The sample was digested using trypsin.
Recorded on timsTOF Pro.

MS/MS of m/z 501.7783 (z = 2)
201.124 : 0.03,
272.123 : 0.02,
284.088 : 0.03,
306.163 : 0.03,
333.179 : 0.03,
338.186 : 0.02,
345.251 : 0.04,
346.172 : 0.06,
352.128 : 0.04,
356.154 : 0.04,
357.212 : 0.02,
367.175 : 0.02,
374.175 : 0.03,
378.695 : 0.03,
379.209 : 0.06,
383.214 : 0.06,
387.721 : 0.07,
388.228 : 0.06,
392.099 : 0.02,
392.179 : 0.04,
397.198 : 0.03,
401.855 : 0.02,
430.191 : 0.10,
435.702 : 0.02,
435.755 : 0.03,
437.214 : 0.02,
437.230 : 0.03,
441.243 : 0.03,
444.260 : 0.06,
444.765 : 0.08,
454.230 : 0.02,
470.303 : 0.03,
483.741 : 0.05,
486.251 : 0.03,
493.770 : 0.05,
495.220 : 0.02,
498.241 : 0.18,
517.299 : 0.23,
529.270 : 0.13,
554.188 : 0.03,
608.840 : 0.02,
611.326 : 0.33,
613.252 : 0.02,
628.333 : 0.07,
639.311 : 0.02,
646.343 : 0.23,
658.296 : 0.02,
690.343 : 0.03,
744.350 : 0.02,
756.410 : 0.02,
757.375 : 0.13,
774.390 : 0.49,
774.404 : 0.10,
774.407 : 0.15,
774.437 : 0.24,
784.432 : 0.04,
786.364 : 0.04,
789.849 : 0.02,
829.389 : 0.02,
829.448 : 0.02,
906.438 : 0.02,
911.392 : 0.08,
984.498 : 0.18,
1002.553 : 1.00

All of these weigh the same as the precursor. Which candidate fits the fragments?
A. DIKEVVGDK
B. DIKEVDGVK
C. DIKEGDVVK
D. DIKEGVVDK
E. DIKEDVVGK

Pick C, DIKEGDVVK. The matched b and y ions number 7 for A, 8 for B, 10 for C, 7 for D and 7 for E.

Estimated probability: 0.99
Interpreted peaks:
a2: 201.124
internal GDV: 272.123
y3: 345.251
b3: 357.212
y7-NH3++: 379.209
y7++: 387.721
internal KEGD: 430.191
y8-NH3++: 435.755
y8++: 444.260
b4: 486.251
y5: 517.299
y6-H2O: 628.333
y6: 646.343
b6: 658.296
y7-H2O: 756.410
b7: 757.375
y7: 774.437
prec: 1002.553
Probable co-eluting peptide: EVYLDHAR, charge 2, m/z 501.75; its peaks: y3 383.214, b3 392.179, y4 498.241, y5 611.326, y6 774.390